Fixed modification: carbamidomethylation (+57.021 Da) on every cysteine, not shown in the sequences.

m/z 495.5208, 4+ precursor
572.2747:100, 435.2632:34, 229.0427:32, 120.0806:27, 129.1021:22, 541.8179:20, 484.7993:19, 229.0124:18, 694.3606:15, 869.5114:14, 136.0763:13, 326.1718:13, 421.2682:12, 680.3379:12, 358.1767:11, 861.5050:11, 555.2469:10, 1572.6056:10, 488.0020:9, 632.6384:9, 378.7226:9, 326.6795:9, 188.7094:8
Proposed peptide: KTRAADLLVNPLDPRNAD
ID confidence: fairly high
Other candidates: nothing close
Mods: none | Molecular formula: C84H143N27O28 | Matched intensity: 50% | Cleavages seen: 5 of 17 | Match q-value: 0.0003 | From protein: SRSF protein kinase 2 (SRPK2, P78362) | Protein positions: 505-522 | Protein's organism: Homo sapiens | Neutral mass: 1978.054 Da
Assignments: [(326.1718, "int(PLD)"), (378.7226, "b7++"), (435.2632, "b8++"), (484.7993, "b9++"), (541.8179, "b10++"), (555.2469, "y5-NH3"), (572.2747, "y5"), (869.5114, "b8")]

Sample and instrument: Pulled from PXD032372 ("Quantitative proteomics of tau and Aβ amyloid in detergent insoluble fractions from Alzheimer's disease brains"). Sampled organism(s): Homo sapiens. The sample: material: frontal cortex; clinical group: Alzheimer's disease. Peptides were produced with Lys-N as the protease. These are HCD spectra acquired on Orbitrap Eclipse.